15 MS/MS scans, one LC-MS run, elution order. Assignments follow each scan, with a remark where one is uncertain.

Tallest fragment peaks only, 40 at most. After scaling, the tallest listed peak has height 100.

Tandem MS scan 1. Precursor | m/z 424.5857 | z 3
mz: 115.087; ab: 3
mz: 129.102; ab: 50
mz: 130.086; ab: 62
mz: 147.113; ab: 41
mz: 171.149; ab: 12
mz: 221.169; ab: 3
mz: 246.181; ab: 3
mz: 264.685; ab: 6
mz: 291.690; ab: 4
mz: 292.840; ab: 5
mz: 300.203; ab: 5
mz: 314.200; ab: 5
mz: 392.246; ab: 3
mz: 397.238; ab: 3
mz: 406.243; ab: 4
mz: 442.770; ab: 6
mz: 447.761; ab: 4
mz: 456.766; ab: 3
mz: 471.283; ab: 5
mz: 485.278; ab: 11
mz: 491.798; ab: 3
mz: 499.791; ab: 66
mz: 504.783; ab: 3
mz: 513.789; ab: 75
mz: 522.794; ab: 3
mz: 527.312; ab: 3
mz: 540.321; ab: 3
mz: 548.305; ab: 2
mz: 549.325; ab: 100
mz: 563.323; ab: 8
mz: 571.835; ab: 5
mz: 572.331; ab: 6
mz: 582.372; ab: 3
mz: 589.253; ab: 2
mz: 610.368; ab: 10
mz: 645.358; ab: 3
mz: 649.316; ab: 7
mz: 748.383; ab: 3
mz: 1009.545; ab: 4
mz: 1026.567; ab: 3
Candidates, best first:
#1 AARK(me3)SAPSTGGVK (0.80)
Ions assigned: a2 (115.09), y1-H2O (129.10), y1-NH3 (130.09), y1 (147.11), y2 (246.18), b6^2 (314.20), b8-H2O^2 (397.24), b8^2 (406.24), b9-H2O^2 (447.76), b9^2 (456.77), b10^2 (485.28), b11-H2O^2 (504.78), b11^2 (513.79), y6 (548.31), b12^2 (563.32), b6-NH3 (610.37), y7 (645.36), b11-NH3 (1009.55), b11 (1026.57)

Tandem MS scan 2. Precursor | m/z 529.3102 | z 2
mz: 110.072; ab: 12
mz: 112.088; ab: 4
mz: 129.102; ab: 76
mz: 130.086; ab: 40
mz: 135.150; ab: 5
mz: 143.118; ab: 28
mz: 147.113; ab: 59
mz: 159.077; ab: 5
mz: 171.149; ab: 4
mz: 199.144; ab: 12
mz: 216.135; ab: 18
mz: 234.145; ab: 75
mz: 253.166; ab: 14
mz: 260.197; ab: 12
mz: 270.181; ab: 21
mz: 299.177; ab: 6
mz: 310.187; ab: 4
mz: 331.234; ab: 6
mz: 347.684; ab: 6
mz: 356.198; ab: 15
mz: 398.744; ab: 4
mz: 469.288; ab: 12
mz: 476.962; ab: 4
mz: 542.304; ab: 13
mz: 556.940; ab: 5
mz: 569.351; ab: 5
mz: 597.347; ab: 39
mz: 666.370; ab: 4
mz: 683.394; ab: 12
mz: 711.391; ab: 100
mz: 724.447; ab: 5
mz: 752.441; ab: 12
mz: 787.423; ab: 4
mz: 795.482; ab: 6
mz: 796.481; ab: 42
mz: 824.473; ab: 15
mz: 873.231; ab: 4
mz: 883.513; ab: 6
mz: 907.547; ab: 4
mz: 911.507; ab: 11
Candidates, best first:
#1 (cam)-IRAAQNISK (0.70)
Ions assigned: imm(R-NH3) (112.09), y1-H2O (129.10), y1-NH3 (130.09), a1 (143.12), y1 (147.11), y2-H2O (216.14), y2 (234.15), b5^2 (299.18), b2-NH3 (310.19), b6-NH3^2 (347.68), b6^2 (356.20), b4 (469.29), a5 (569.35), b5 (597.35), a6 (683.39), b6 (711.39), a7 (796.48), b7 (824.47), a8 (883.51), b8 (911.51)

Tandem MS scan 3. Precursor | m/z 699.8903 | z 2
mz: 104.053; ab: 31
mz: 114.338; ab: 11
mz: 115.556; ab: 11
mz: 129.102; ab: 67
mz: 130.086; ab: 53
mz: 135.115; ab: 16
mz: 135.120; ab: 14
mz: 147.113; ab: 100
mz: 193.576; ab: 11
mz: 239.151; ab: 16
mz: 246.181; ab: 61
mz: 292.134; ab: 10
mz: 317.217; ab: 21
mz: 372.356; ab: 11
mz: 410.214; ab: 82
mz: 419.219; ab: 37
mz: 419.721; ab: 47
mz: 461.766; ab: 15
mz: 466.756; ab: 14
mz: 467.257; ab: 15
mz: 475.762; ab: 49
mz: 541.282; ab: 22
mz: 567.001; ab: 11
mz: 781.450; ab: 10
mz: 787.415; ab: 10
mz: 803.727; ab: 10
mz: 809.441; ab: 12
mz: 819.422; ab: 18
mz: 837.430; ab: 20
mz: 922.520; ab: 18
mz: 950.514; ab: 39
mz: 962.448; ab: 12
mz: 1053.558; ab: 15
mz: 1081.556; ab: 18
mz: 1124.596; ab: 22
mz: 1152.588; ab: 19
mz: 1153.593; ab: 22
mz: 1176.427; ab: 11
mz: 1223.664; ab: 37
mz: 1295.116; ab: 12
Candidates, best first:
#1 VRHAQSGTIMAVK via the M+1 peak (0.85)
Ions assigned: imm(M) (104.05), y1-H2O (129.10), y1-NH3 (130.09), y1 (147.11), b2-NH3 (239.15), y2 (246.18), y3 (317.22), b8-H2O^2 (410.21), b8^2 (419.22), b8^2 M+1 (419.72), b9-H2O^2 (466.76), b9-H2O^2 M+1 (467.26), b9^2 (475.76), b10^2 (541.28), a8 (809.44), b8-H2O (819.42), b8 (837.43), a9 (922.52), b9 (950.51), a10 (1053.56), b10 (1081.56), y11-H2O (1124.60), b11 (1152.59), b11 M+1 (1153.59)

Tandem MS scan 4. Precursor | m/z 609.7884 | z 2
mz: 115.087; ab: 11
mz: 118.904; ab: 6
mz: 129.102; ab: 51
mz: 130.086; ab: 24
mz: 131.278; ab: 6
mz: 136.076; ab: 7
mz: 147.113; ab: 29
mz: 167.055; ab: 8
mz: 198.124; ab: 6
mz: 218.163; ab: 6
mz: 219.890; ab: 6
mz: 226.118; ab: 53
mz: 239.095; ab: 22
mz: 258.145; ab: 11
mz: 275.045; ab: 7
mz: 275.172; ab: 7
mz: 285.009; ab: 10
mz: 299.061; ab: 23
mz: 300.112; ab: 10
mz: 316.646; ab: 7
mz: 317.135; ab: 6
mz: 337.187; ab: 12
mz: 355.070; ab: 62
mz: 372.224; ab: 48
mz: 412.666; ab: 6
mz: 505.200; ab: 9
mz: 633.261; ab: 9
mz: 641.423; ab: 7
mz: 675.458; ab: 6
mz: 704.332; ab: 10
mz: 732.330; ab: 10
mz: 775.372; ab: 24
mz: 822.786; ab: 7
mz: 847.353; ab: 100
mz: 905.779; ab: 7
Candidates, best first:
#1 C(cam)RM(cam)QVDPQK (0.40)
#2 (cam)-C(cam)RMQVDPQK (0.35)
The site of the modification is ambiguous.
Ions assigned (first sequence): y1-H2O (129.10), y1-NH3 (130.09), y1 (147.11), internal PQ-CO (198.12), internal PQ (226.12), y2-NH3 (258.15), y2 (275.17), b2-NH3 (300.11), b2 (317.14), y3 (372.22), b3 (505.20), b4 (633.26), a5 (704.33), b5 (732.33), b6 (847.35)

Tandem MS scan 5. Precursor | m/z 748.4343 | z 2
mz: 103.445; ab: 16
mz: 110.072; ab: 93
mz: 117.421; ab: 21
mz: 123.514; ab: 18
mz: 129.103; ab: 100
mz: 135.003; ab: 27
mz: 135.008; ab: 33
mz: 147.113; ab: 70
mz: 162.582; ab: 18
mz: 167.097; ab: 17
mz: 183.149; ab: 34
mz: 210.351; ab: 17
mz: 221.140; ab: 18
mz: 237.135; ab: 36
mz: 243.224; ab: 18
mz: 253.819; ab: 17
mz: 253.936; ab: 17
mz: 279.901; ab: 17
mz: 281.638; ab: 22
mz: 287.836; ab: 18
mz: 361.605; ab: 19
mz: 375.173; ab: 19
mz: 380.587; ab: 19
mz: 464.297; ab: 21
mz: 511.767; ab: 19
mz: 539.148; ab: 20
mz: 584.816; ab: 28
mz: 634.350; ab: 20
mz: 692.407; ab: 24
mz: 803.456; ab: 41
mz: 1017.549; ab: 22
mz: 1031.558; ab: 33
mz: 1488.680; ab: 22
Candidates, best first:
#1 KVVHLDVRGNMVK via the M+1 peak (0.90)
Ions assigned: imm(H) (110.07), y1-H2O (129.10), y1 (147.11), b4 (464.30), y10^2 (584.82), y11^2 (634.35), b6 (692.41), y7 (803.46), y9 (1031.56)

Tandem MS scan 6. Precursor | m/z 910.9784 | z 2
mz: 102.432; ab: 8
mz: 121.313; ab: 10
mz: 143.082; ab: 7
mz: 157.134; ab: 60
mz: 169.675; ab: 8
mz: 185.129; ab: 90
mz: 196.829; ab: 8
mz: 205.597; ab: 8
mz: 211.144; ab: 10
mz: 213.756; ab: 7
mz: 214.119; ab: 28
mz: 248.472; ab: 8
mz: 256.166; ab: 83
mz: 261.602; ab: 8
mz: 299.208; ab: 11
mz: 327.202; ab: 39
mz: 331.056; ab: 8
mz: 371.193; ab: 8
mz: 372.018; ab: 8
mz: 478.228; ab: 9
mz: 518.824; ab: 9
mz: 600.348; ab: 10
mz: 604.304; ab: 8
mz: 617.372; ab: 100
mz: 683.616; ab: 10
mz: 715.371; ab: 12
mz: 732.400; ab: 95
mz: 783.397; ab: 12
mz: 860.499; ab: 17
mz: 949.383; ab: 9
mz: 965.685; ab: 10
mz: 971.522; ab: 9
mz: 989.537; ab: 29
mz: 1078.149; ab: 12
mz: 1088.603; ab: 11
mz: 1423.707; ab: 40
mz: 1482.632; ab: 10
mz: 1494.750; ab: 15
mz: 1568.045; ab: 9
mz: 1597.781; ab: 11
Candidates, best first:
#1 ALAAAGYDVEKN(deam)NSRIK (0.98)
Ions assigned: internal AA (143.08), a2 (157.13), b2 (185.13), internal AAA (214.12), b3 (256.17), a4 (299.21), b4 (327.20), y5-NH3 (600.35), y5 (617.37), y6-NH3 (715.37), y6 (732.40), y14^2 (783.40), y7 (860.50), y8-H2O (971.52), y8 (989.54), y9 (1088.60), y12 (1423.71), y13 (1494.75)

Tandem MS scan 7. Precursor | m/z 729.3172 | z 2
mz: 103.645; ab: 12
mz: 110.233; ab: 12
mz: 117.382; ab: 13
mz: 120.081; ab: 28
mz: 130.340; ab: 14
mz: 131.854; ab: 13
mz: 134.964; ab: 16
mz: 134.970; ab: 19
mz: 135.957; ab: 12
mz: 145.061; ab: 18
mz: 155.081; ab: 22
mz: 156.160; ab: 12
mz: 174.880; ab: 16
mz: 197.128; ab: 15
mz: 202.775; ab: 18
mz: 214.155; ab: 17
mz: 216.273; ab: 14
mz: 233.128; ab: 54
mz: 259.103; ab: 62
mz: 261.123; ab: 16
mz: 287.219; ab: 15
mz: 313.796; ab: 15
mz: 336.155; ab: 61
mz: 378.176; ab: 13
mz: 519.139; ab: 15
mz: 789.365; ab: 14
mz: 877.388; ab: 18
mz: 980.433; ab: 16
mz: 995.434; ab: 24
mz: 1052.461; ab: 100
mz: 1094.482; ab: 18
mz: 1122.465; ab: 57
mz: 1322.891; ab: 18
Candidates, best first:
#1 SGNFGGSRNMGGPYG (0.90)
Ions assigned: imm(F) (120.08), b2 (145.06), internal GP (155.08), internal PY-CO (233.13), b3 (259.10), internal PY (261.12), y3 (336.16), b9 (877.39), y10 (995.43), y11 (1052.46), a12 (1094.48), b12 (1122.47)

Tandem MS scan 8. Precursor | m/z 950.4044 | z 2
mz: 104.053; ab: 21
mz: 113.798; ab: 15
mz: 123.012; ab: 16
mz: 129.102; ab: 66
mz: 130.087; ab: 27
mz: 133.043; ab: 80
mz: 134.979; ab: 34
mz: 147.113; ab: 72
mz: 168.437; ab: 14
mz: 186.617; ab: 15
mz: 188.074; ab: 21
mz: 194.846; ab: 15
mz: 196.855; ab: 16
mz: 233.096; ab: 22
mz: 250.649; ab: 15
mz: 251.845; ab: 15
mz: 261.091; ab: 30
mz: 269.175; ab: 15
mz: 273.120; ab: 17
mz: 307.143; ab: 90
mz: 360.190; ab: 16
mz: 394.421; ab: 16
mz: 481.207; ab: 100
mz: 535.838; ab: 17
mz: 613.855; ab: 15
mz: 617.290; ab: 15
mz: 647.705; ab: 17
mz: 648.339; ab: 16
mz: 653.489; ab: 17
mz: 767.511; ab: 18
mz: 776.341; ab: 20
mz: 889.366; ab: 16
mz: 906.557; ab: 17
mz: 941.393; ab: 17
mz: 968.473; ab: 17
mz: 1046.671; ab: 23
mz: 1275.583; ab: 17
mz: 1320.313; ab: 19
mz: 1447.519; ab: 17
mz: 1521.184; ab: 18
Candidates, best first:
#1 MEGSC(cam)PARWNIDSSC(cam)K via the M+2 peak (0.70)
Ions assigned: imm(M) (104.05), y1-H2O (129.10), y1-NH3 (130.09), imm(C(cam)) (133.04), y1 (147.11), a2 (233.10), b2 (261.09), y2 (307.14), y4 (481.21), b8 (889.37)

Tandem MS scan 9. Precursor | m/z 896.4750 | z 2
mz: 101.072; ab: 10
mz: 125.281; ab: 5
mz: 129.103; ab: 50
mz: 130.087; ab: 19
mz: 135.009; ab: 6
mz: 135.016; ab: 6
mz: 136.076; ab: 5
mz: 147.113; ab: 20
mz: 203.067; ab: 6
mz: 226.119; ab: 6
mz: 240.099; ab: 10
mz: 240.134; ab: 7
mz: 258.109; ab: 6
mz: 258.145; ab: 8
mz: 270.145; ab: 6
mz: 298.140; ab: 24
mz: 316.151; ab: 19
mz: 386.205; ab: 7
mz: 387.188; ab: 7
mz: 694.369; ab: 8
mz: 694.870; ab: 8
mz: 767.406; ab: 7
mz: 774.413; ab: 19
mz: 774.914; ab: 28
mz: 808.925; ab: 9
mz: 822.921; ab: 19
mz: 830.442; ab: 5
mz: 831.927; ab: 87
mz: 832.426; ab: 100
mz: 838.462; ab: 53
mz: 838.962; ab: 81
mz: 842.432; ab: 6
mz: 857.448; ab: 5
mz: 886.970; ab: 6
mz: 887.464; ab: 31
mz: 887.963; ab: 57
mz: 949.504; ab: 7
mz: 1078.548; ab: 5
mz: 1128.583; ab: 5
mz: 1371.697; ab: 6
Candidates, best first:
#1 DSLLQRERFIEQEK via the M+1 peak (0.99)
Ions assigned: imm(Q) (101.07), y1-H2O (129.10), y1-NH3 (130.09), y1 (147.11), b2 (203.07), y2-H2O (258.15), b3-H2O (298.14), b3 (316.15), y3-H2O (386.21), y3-NH3 (387.19), b11^2 (694.37), b11^2 M+1 (694.87), b13^2 (822.92), y13^2 (838.46), y13^2 M+1 (838.96), b7 (842.43), parent-H2O^2 (886.97), parent-NH3^2 (887.46), parent-NH3^2 M+1 (887.96), y7 (949.50), y8 (1078.55), b9-NH3 (1128.58)

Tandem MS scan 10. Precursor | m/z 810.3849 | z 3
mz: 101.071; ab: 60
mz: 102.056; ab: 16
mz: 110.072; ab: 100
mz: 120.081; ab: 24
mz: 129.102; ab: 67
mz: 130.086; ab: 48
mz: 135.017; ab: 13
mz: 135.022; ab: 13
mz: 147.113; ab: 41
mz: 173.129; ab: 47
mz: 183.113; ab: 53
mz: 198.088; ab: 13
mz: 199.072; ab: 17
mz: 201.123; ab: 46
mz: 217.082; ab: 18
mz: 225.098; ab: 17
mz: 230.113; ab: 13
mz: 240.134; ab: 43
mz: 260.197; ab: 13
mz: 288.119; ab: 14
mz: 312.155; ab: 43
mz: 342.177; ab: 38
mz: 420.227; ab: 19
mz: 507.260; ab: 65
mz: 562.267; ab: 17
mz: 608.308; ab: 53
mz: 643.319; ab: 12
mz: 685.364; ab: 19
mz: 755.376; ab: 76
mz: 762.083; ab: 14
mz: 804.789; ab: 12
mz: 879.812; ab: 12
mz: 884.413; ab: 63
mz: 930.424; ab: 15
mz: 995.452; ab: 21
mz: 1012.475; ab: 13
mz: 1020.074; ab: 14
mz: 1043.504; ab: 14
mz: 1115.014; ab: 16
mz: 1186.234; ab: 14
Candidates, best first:
#1 LSEAAGRVGSDASSQQEFTSC(cam)LK via the M+1 peak (0.95)
Ions assigned: imm(Q) (101.07), imm(E) (102.06), imm(F) (120.08), y1-H2O (129.10), y1-NH3 (130.09), y1 (147.11), a2 (173.13), b2-H2O (183.11), internal SE-H2O (199.07), b2 (201.12), internal SE (217.08), y2 (260.20), internal SEA (288.12), b3-H2O (312.16), y3 (420.23), y4 (507.26), y5 (608.31), b7 (685.36), y6 (755.38), y7 (884.41), y8-NH3 (995.45), y8 (1012.48), b11 (1043.50)

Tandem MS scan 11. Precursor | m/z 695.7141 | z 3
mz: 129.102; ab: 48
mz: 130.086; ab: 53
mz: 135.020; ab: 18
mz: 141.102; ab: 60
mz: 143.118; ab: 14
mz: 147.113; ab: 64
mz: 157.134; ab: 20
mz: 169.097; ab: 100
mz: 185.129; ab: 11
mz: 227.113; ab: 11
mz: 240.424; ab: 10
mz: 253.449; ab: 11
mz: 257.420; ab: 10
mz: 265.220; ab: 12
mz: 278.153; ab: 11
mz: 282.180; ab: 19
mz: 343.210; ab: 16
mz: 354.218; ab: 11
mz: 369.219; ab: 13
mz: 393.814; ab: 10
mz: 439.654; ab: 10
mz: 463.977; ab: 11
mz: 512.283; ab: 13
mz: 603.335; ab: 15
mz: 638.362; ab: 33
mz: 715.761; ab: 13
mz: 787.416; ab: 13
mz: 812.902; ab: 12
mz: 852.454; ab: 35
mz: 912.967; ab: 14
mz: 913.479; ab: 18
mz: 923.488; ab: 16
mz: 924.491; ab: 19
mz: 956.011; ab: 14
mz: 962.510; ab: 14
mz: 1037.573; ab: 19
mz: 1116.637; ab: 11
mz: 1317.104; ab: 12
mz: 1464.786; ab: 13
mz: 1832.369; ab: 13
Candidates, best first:
#1 SRVPPTVTNAVSWRSEGIK via the M+1 peak (0.90)
Ions assigned: y1-H2O (129.10), y1-NH3 (130.09), y1 (147.11), b2-NH3 (227.11), b3 (343.21), b7^2 (369.22), b10^2 (512.28), b6 (638.36), b17^2 (912.97), y8 (962.51)

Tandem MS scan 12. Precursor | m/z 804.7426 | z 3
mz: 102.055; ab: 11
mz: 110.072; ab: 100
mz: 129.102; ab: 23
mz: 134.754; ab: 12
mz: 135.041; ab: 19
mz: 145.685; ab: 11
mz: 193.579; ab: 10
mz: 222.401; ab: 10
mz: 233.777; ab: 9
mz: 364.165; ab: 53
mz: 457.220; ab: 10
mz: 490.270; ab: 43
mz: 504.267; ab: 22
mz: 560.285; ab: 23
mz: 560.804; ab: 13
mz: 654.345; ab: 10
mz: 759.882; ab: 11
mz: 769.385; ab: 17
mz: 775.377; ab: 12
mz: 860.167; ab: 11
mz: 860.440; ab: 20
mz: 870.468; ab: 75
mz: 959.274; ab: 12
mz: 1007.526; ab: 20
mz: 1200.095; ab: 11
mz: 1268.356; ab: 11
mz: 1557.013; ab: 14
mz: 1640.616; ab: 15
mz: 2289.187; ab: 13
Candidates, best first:
#1 VTDRVGIEHIGETEVTNPVGC(cam)K via the M+2 peak (0.90)
Ions assigned: imm(E) (102.06), imm(H) (110.07), y1-H2O (129.10), y3 (364.17), b9^2 (504.27), y5 (560.29), b10^2 (560.80), b14-H2O^2 (759.88), y7 (775.38), b8 (870.47), b9 (1007.53)

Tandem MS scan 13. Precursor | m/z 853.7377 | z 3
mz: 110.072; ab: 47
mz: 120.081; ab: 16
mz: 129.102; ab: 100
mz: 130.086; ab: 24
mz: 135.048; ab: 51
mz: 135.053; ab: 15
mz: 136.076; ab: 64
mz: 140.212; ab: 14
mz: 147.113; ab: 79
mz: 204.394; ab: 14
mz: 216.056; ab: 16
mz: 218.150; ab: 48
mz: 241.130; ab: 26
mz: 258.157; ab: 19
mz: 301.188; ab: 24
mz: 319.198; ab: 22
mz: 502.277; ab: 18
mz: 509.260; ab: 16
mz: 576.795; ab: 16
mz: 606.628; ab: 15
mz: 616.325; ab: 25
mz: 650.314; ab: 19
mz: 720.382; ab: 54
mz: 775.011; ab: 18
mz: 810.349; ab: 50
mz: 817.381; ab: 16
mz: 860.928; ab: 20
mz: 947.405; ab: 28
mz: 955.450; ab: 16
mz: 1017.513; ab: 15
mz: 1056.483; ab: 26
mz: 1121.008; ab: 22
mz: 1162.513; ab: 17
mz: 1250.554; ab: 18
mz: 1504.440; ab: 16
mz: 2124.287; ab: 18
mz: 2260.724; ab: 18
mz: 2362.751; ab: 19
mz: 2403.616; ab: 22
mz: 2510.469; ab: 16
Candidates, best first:
#1 TRLMNSKGEYQGVFHC(cam)AMETAK via the M+1 peak (0.98)
Ions assigned: imm(H) (110.07), imm(F) (120.08), y1-H2O (129.10), y1-NH3 (130.09), imm(Y) (136.08), y1 (147.11), y2 (218.15), b2-NH3 (241.13), b2 (258.16), y3-H2O (301.19), y3 (319.20), b4 (502.28), b9^2 (509.26), b5 (616.33), y6 (650.31), y7 (810.35), y8 (947.41), b9 (1017.51), b20-NH3^2 (1162.51), y11 (1250.55)

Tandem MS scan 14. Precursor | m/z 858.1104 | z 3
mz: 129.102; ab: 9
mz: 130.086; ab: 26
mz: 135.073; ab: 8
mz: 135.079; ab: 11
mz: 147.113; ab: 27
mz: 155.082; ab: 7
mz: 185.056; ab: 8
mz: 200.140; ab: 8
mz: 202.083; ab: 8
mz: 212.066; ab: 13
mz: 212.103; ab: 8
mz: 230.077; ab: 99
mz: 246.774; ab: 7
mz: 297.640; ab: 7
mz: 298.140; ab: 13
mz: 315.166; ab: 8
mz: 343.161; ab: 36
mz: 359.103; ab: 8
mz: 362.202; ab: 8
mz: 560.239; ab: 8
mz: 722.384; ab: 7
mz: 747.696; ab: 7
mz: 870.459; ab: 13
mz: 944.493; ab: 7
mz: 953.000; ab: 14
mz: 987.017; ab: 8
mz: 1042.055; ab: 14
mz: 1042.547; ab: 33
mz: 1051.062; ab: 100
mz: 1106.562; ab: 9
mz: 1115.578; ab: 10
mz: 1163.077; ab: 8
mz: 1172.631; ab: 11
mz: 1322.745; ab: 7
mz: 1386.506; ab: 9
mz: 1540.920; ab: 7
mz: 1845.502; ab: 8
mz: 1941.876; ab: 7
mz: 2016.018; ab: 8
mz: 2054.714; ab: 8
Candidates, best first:
#1 N(deam)NLEPVPSTRLFQVRGTNADNTK (0.50)
#2 NN(deam)LEPVPSTRLFQVRGTNADNTK (0.40)
The site of the modification is ambiguous.
Ions assigned (first sequence): y1-H2O (129.10), y1-NH3 (130.09), y1 (147.11), a2 (202.08), b2-H2O (212.07), b2 (230.08), a3 (315.17), b3 (343.16), y3 (362.20), y17-NH3^2 (944.49), y17^2 (953.00), y19-H2O^2 (1042.06), y19-NH3^2 (1042.55), y19^2 (1051.06), y20^2 (1115.58), b21^2 (1163.08)

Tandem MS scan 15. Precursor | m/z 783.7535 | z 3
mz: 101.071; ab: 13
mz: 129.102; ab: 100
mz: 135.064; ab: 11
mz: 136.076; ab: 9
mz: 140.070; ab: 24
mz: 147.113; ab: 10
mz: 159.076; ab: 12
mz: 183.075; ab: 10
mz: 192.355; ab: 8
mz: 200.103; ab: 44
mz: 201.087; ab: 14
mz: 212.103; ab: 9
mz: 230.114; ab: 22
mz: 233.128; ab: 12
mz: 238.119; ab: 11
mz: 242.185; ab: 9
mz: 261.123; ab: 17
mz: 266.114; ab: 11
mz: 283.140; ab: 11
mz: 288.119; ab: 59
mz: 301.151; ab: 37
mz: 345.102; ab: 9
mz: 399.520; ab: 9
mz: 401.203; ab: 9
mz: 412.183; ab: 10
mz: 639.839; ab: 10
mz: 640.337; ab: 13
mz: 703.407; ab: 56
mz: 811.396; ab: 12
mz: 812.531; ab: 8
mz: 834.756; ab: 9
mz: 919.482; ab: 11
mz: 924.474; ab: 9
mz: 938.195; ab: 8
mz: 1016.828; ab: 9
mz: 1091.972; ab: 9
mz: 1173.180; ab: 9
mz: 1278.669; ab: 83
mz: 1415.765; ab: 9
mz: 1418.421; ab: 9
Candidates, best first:
#1 QTAQISAELKPYVTDGRITEK via the M+1 peak (0.90)
Ions assigned: a1 (101.07), y1-H2O (129.10), imm(Y) (136.08), y1 (147.11), internal SA (159.08), internal AE-H2O (183.08), internal AQ (200.10), internal AE (201.09), b2-H2O (212.10), b2 (230.11), internal PY-CO (233.13), internal LK (242.19), internal PY (261.12), b3-H2O (283.14), internal SAE (288.12), b3 (301.15), y7-NH3^2 (401.20), b4-NH3 (412.18), y11^2 (639.84), y11^2 M+1 (640.34), y6 (703.41), b8-H2O (811.40), y8 (919.48), b9-H2O (924.47), y11 (1278.67)

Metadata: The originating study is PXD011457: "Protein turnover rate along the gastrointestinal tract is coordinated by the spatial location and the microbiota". Organism of origin: Mus musculus. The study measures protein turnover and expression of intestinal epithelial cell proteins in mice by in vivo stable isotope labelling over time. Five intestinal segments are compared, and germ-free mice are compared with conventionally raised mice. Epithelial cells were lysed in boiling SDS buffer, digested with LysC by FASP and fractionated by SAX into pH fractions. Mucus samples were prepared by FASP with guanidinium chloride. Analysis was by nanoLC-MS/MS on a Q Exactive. Sample details: fraction: SAX fraction pH 11. Fragmentation by HCD.